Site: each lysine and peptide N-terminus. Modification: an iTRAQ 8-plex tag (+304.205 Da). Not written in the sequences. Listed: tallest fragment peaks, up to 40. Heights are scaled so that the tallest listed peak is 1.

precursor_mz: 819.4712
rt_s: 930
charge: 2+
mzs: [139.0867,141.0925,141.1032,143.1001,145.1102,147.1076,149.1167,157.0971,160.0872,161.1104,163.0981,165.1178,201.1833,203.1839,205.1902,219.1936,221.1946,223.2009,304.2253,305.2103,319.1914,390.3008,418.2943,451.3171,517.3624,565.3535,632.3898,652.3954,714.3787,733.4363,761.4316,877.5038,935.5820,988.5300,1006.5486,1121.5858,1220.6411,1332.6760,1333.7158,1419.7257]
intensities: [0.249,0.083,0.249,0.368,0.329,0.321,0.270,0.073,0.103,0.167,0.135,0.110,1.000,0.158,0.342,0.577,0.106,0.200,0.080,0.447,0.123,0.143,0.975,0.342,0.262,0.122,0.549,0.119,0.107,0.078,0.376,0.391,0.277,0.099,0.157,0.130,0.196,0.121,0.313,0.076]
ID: IVDEPQSNK
Confidence: confident
Could also be: none
Chemical formula: C57[13C]14H120N18[15N]2O23
Share of listed intensity explained: 42%
Bond coverage: 7 of 8
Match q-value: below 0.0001
Residues the ladder does not order: P5-Q6
Fragment assignments:
whole tag	305.2103
a1	390.3008
b1	418.2943
y1	451.3171
b2	517.3624
y2	565.3535
b3	632.3898
y3	652.3954
a4	733.4363
b4	761.4316
y5	877.5038
y6-H2O	988.5300
y6	1006.5486
y7	1121.5858
y8	1220.6411

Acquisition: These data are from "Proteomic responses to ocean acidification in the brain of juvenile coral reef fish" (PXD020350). The analysed material came from Acanthochromis polyacanthus. Sample conditions: material: whole brain; time: juvenile, 5 weeks old; extract: protein, tryptic peptides, SCX fractionated; mixed channels: control and elevated CO2 (short-term, long-term, inter-generational) for sensitive and tolerant parental phenotypes. The digestion used trypsin. The spectra were recorded on Q Exactive HF.